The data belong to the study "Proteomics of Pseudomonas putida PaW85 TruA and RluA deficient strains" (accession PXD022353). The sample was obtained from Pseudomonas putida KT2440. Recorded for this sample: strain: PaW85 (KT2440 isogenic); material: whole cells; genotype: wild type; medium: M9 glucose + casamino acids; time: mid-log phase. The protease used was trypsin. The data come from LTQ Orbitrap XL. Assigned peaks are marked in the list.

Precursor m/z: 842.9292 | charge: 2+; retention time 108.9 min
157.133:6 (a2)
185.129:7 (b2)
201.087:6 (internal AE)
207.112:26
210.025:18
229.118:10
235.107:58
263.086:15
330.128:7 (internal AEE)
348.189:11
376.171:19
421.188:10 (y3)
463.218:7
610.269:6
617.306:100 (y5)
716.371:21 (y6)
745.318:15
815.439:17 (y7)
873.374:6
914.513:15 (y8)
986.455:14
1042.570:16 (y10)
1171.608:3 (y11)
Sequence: AIAEEEGAVVVPVC[Carbamidomethyl]NK, probability 0.99
Mods: carbamidomethylation on C14
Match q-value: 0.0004
Species: Pseudomonas putida
Observed mass: 1683.844 Da
Residues whose order the peaks leave open: A1-I2, A3-E5, G7-A8, P12-V13, C14-K16